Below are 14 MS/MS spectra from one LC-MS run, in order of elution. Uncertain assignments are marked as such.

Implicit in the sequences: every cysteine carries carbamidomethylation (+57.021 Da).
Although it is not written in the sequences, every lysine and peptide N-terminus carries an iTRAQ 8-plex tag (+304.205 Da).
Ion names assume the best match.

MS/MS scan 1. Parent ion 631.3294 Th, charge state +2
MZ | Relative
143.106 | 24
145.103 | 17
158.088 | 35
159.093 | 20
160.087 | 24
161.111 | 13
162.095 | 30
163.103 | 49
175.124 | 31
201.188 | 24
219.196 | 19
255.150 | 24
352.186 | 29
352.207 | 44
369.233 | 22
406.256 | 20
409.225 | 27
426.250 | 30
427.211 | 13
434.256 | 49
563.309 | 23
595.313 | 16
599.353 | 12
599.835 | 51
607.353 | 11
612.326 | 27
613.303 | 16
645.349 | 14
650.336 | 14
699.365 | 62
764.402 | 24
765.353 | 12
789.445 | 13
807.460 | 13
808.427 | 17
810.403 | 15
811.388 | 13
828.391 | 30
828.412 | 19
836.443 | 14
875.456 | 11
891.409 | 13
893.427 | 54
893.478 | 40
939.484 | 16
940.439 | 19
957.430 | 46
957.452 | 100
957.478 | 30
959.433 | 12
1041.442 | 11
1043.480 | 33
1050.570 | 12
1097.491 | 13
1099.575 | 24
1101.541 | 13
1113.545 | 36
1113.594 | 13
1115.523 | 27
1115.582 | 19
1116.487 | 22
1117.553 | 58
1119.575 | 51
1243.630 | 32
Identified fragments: 699.37 [y6]; 893.43 [b5]; 434.26 [b1]; 426.25 [y4]; 828.39 [y7]; 409.23 [y4-NH3]; 612.33 [y5]; 159.09 [immonium W]; 406.26 [a1]; 810.40 [y7-H2O]; 650.34 [b3]; 811.39 [y7-NH3]
Ranked matches:
  EESWGPPR | 0.98

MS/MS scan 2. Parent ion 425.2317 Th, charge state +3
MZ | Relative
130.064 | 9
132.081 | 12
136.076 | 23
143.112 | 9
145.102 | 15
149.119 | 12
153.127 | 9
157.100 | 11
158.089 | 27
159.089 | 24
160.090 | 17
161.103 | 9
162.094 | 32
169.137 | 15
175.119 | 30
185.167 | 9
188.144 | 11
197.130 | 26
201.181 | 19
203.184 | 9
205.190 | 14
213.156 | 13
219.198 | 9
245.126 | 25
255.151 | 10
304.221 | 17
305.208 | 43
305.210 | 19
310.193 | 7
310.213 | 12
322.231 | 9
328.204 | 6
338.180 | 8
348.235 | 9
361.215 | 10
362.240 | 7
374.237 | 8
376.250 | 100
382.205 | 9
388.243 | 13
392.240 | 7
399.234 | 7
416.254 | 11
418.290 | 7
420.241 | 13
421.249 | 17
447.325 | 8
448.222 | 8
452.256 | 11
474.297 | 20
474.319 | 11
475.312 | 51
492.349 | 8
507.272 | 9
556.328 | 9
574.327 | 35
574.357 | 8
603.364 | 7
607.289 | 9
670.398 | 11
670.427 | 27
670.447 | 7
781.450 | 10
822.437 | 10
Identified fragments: 574.33 [y6]; 175.12 [y1]; 158.09 [y1-NH3]; 305.21 [cleaved tag]; 452.26 [b1]; 416.25 [y4]; 822.44 [y8]; 556.33 [y6-H2O]; 399.23 [y4-NH3]; 328.20 [y3-NH3]
Ranked matches:
  M[+15.9949]TFGTAGLR | 0.90

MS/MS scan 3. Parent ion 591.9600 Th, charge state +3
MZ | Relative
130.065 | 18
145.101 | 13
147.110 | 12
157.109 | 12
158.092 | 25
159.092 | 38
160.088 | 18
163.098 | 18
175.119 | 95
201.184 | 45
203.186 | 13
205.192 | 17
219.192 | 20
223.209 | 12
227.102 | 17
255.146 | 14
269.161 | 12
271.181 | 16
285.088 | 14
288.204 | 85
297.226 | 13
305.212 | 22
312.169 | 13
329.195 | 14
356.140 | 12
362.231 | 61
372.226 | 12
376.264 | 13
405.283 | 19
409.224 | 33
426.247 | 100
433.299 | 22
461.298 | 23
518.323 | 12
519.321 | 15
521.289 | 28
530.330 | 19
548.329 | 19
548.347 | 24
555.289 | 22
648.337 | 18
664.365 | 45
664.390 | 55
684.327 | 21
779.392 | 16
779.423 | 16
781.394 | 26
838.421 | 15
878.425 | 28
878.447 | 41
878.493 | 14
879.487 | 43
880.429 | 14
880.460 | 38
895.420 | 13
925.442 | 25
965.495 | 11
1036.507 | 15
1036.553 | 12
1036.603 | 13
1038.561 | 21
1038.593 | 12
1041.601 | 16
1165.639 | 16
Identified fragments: 426.25 [y4]; 175.12 [y1]; 362.23 [b1]; 159.09 [immonium W]; 409.22 [y4-NH3]; 781.39 [y7]; 925.44 [y9]; 158.09 [y1-NH3]; 461.30 [b2]; 433.30 [a2]; 305.21 [cleaved tag]; 555.29 [y5]; 684.33 [y6]; 530.33 [b3-H2O]; 548.33 [b3]; 838.42 [y8]; 329.20 [y3]; 255.15 [y2-NH3]; 312.17 [y3-NH3]; 157.11 [y1-H2O]
Ranked matches:
  GVSWDSGPEEPGPR | 0.99

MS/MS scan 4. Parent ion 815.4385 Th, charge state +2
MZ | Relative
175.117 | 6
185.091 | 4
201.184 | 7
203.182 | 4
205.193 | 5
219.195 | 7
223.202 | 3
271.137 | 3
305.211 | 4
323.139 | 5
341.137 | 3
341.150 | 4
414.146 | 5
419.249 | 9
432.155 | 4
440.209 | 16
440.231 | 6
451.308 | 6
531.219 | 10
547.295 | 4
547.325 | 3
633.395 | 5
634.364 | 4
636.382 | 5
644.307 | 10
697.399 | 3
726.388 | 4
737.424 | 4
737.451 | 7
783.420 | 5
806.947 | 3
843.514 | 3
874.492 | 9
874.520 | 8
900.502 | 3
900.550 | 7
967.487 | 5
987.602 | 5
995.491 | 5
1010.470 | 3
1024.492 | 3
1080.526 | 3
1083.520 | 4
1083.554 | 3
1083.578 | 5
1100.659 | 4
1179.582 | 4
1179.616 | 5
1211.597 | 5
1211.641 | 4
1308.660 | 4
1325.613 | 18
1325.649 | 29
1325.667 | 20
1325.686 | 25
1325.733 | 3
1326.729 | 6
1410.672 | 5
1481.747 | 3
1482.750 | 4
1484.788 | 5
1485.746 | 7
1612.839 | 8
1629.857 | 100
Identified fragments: 1629.86 [precursor]; 419.25 [b1]; 175.12 [y1]; 1179.62 [b8]; 1211.60 [y10]; 305.21 [cleaved tag]; 1080.53 [b7]; 1083.55 [y9]; 697.40 [y5]; 547.33 [b2]
Ranked matches:
  NQSGNQFVLYR | 0.90

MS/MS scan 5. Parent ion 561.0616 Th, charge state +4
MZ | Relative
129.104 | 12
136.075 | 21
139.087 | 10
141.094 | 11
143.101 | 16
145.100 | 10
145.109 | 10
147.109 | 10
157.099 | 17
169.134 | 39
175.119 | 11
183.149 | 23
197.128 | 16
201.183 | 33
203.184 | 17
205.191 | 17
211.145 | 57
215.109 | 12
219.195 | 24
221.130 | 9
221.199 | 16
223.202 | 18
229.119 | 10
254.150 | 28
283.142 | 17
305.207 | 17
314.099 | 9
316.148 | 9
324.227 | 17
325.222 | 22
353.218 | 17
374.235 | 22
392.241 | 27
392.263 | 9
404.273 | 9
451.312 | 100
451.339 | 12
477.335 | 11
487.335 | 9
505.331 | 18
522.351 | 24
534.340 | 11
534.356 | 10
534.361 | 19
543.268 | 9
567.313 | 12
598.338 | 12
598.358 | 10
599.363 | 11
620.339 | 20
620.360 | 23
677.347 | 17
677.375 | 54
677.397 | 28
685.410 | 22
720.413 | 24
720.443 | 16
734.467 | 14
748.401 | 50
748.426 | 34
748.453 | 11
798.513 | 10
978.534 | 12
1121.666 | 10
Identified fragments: 451.31 [y1]; 677.38 [b4]; 748.43 [b5]; 254.15 [PVG internal]; 392.24 [b1]; 620.36 [b3]; 505.33 [b2]; 353.22 [PVGV internal]; 567.31 [PVGVVD internal]; 477.34 [a2]; 598.36 [y2]; 534.36 [y2-CH4SO]
Ranked matches:
  SLDGAPVGVVDESLM[+15.9949]K | 0.90

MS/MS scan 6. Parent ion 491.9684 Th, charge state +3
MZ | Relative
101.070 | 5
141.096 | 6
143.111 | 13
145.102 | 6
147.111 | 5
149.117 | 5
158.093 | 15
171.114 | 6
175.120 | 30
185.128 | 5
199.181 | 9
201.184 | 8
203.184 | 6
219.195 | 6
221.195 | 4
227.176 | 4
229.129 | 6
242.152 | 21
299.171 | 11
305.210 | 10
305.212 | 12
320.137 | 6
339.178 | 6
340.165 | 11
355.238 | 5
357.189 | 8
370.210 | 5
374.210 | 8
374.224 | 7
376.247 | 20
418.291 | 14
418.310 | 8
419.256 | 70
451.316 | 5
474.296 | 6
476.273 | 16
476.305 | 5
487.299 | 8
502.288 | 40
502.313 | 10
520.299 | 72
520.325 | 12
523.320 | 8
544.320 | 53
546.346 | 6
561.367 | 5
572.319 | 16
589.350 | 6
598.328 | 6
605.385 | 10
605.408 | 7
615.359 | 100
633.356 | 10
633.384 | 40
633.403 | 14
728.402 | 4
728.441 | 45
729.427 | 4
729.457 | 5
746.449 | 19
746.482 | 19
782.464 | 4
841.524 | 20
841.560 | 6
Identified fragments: 615.36 [y6]; 520.30 [b2]; 419.26 [b1]; 544.32 [y5]; 728.44 [y7]; 633.38 [b3]; 502.29 [b2-H2O]; 175.12 [y1]; 242.15 [LQ internal]; 841.52 [y8]; 746.48 [b4]; 158.09 [y1-NH3]; 305.21 [cleaved tag]; 299.17 [GLQ internal]; 605.39 [a3]; 199.18 [LL-CO internal]; 357.19 [y3-NH3]; 487.30 [y4]; 374.21 [y3]; 229.13 [y2-NH3]; 171.11 [GL internal]; 598.33 [y6-NH3]; 370.21 [AGLQ internal]; 185.13 [IA internal]; 101.07 [immonium Q]; 227.18 [LL internal]
Ranked matches:
  NTLLIAGLQAR | 0.99

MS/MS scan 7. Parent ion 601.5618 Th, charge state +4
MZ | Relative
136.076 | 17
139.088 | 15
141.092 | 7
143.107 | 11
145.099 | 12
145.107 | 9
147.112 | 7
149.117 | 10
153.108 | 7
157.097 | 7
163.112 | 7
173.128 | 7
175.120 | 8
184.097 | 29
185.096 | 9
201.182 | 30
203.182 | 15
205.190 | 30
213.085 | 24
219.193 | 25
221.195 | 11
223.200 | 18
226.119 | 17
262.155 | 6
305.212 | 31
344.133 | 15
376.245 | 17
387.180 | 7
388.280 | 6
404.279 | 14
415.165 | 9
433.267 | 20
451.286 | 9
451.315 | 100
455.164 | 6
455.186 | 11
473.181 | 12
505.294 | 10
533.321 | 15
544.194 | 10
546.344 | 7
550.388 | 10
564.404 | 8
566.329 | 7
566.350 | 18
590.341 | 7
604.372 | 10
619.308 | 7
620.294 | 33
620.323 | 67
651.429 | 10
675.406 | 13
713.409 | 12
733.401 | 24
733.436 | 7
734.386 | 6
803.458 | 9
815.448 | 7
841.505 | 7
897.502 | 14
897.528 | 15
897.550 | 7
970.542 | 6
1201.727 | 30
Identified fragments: 451.32 [y1]; 620.32 [b3]; 305.21 [cleaved tag]; 733.40 [b4]; 376.25 [b1]; 651.43 [y3]; 550.39 [y2]; 505.29 [b2]
Ranked matches:
  AEDIPQMDDAFSQTVK | 0.90

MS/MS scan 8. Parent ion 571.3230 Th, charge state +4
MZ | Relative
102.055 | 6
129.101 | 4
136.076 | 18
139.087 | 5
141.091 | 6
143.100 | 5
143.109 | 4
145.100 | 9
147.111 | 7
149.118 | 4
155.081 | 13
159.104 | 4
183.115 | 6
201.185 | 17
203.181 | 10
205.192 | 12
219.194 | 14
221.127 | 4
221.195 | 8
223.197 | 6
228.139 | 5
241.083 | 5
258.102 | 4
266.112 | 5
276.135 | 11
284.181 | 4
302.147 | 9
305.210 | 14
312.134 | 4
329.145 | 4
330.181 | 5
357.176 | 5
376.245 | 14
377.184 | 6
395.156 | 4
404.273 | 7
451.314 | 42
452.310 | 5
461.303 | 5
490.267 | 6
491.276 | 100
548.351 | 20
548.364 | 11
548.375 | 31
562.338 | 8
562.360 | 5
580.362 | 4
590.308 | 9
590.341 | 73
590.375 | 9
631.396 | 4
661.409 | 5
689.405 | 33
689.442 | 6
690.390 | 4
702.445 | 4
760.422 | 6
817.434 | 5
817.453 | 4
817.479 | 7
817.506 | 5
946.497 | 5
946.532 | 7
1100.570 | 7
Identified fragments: 491.28 [b2]; 590.34 [b3]; 451.31 [y1]; 689.41 [b4]; 548.38 [y2]; 376.25 [b1]; 305.21 [cleaved tag]; 276.14 [FQ internal]; 946.53 [b6]; 817.48 [b5]; 1100.57 [b8-H2O]; 102.06 [immonium E]; 562.36 [a3]; 357.18 [VQE internal]; 329.15 [QEA internal]
Ranked matches:
  ADVVQEATFQVELPK | 0.99

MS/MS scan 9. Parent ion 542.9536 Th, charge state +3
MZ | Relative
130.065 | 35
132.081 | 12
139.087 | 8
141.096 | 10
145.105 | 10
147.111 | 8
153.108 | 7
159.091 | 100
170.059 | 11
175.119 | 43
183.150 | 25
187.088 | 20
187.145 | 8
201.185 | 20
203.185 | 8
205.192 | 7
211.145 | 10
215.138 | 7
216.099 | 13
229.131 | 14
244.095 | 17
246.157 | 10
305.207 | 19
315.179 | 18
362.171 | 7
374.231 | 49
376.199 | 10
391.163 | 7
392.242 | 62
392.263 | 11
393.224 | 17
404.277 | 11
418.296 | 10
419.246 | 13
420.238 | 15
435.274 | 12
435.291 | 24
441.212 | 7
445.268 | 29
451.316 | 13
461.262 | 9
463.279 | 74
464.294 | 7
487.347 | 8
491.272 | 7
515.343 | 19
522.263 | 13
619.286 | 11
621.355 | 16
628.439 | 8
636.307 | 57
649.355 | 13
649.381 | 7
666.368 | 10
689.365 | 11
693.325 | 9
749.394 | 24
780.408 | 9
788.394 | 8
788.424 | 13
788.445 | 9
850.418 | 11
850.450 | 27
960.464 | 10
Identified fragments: 159.09 [immonium W]; 463.28 [b2]; 392.24 [b1]; 636.31 [y5]; 175.12 [y1]; 445.27 [b2-H2O]; 850.45 [y7]; 435.29 [a2]; 749.39 [y6]; 393.22 [y3]; 621.36 [a3]; 229.13 [y2-NH3]; 522.26 [y4]; 649.36 [b3]; 619.29 [y5-NH3]; 246.16 [y2]; 376.20 [y3-NH3]; 187.15 [TL-CO internal]; 215.14 [TL internal]; 391.16 [NEF internal]
Ranked matches:
  SAWQTLNEFAR | 0.99

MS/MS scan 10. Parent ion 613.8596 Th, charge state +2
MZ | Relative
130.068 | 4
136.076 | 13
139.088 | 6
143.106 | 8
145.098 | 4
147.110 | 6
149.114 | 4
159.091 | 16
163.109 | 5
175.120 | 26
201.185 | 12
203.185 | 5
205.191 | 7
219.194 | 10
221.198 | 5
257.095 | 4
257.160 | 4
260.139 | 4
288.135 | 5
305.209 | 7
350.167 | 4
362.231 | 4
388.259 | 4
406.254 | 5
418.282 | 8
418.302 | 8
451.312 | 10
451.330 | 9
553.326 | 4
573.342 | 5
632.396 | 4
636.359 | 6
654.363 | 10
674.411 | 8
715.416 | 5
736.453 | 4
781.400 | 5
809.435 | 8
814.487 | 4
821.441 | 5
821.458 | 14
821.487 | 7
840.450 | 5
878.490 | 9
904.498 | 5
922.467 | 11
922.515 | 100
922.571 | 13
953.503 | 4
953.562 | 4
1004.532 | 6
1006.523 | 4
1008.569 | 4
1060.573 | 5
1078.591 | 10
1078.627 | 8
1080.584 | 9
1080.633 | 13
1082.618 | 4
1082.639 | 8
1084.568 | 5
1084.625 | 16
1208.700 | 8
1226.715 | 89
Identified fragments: 1226.72 [precursor]; 175.12 [y1]; 159.09 [immonium W]; 821.46 [y6]; 654.36 [b3]; 674.41 [y5]; 305.21 [cleaved tag]; 636.36 [b3-H2O]; 573.34 [y4]; 840.45 [b4]; 406.25 [b1]; 553.33 [b2]; 257.16 [y2-NH3]
Ranked matches:
  TFTWLVR | 0.90

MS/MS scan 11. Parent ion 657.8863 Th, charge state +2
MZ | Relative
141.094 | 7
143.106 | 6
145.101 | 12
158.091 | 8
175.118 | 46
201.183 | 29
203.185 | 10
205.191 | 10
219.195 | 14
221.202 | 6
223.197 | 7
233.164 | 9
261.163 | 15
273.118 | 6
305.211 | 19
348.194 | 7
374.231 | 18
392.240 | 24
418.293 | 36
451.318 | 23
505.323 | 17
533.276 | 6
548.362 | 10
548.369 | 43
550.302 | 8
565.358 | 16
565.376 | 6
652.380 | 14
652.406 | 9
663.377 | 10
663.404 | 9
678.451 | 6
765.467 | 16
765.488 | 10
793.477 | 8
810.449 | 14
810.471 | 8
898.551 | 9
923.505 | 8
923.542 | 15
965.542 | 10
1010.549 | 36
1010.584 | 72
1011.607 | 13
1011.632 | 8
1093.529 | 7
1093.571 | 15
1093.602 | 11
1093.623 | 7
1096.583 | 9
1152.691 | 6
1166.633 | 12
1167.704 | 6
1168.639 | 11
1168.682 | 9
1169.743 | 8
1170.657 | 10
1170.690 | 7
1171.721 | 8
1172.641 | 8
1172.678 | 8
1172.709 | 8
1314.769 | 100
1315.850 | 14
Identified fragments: 1314.77 [precursor]; 175.12 [y1]; 392.24 [b1]; 305.21 [cleaved tag]; 505.32 [b2]; 923.54 [y7]; 810.45 [y6]; 663.38 [y5]; 765.49 [b4]; 652.41 [b3]; 550.30 [y4]; 158.09 [y1-NH3]; 533.28 [y4-NH3]; 273.12 [y2-NH3]
Ranked matches:
  SIFLFLDR | 0.99

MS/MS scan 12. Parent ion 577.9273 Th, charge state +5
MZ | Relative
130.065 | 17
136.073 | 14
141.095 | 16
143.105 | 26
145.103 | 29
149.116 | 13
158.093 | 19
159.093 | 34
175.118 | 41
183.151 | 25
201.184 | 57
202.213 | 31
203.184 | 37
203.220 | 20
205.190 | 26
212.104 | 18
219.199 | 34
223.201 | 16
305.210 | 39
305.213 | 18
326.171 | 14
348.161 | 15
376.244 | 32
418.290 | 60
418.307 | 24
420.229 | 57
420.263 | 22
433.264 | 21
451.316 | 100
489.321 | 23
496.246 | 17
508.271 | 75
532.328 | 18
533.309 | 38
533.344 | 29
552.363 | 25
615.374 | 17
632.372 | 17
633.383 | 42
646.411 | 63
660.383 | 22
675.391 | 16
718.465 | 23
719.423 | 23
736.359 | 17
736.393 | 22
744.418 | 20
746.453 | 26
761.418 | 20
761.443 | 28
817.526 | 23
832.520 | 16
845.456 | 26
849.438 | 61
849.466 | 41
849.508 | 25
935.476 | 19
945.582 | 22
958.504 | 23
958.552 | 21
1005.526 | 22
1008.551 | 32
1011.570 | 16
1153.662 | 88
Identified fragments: 451.32 [y1]; 418.29 [b1]; 633.38 [b4]; 945.58 [b7]; 305.21 [cleaved tag]; 615.37 [b4-H2O]; 136.07 [immonium Y]
Ranked matches:
  LASGLAQLAFPLSSEPIQGSYK | 0.60

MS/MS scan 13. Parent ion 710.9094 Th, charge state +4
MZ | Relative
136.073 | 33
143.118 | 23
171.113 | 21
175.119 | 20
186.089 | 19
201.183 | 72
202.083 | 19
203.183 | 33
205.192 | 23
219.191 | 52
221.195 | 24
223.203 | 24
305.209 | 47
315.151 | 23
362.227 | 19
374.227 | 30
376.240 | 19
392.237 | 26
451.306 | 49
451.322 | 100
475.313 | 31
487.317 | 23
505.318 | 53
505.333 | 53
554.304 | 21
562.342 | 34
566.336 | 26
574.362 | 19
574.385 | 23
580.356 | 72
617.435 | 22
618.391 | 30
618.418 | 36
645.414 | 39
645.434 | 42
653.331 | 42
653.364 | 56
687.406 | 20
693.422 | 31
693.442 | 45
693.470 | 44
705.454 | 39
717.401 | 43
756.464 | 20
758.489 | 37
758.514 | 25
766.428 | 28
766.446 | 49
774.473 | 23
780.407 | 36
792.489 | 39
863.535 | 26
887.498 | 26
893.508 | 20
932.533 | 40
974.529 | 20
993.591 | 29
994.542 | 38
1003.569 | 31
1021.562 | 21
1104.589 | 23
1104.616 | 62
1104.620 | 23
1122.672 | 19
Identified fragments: 451.32 [y1]; 580.36 [y2]; 505.33 [b2]; 693.44 [y3]; 932.53 [b7-H2O]; 705.45 [b4]; 792.49 [b5]; 618.42 [b3]; 562.34 [y2-H2O]; 1003.57 [b8-H2O]; 993.59 [y6]; 766.43 [y12-NH3(2+)]; 392.24 [b1]; 863.54 [b6]; 774.47 [b5-H2O]; 487.32 [b2-H2O]; 1104.62 [b9-H2O]
Ranked matches:
  SLLSSASATVATVGQGISNVIEK | 0.90

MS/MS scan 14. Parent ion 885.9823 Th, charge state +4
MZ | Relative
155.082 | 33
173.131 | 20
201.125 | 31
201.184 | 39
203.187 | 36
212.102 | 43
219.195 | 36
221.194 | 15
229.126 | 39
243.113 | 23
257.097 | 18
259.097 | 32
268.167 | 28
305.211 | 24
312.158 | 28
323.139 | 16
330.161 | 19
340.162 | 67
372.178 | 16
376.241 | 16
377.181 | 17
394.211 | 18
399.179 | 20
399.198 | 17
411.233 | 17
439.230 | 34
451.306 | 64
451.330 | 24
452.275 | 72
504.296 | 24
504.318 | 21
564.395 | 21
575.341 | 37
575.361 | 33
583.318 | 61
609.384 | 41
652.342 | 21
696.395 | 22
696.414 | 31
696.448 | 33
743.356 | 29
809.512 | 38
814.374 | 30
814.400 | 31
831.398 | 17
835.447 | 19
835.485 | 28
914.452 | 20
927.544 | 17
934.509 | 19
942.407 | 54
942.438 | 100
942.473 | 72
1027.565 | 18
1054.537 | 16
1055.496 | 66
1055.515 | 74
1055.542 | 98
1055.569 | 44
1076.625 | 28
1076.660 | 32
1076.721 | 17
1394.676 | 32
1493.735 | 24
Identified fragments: 942.44 [b5]; 1055.54 [b6]; 452.28 [b1]; 340.16 [PNQ internal]; 583.32 [b2]; 609.38 [y3]; 809.51 [y5]; 439.23 [PNQV internal]; 1076.66 [y8]; 1394.68 [b9]; 696.41 [y4]; 814.40 [b4]; 743.36 [b3]; 268.17 [y2-NH3(2+)]; 1493.74 [b10]; 305.21 [cleaved tag]; 914.45 [a5]
Ranked matches:
  FMCAQLPNQVLESISIIDTPGILSGTK | 0.90

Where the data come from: Species sampled: Felis catus. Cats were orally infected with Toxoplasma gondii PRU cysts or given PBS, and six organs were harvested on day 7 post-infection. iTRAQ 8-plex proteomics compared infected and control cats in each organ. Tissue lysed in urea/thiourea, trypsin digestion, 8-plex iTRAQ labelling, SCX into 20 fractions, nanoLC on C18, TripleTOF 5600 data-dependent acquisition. Experimental condition: time: 7 days post-infection. The digesting enzyme was trypsin. The peptides were measured on TripleTOF 5600.